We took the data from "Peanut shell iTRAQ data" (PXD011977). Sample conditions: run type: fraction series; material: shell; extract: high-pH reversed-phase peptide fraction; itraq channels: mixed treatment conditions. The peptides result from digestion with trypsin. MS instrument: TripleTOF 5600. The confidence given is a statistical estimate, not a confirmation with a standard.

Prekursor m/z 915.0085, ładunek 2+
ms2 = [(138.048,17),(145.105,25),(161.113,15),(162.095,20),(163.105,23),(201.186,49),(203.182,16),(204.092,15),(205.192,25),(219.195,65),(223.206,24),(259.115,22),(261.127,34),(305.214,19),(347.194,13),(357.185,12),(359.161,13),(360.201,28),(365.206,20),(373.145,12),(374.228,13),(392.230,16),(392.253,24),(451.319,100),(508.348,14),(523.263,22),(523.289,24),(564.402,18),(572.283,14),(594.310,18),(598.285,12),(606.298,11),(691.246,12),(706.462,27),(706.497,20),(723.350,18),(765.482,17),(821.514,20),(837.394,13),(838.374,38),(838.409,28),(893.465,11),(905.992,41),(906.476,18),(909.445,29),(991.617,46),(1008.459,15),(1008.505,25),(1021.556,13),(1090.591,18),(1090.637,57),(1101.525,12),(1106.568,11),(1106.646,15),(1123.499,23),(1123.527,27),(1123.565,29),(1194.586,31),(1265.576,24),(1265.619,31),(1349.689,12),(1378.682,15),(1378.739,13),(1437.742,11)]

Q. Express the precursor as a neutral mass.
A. By the relation M = (m/z − 1.00728) × 2, M is 1828.002 Da.

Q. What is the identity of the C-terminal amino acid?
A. Lysine [K].

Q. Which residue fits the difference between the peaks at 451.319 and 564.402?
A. Gap 113.083: leucine or isoleucine (L/I), residue mass 113.084.

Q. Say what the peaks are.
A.
  451.319 y1
  564.402 y2
  821.514 y5
  991.617 y7
  1106.646 y8
  1437.742 y11
  392.253 b1
  523.289 b2
  838.409 b5
  909.445 b6
  1008.505 b7
  1123.527 b8
  1194.586 b9
  1265.619 b10
  1378.682 b11
  905.992 parent-H2O^2+
  906.476 parent-NH3^2+
  305.214 cleaved tag

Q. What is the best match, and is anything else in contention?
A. (itraq8)-SMAEDAVDAAIK(itraq8) - secure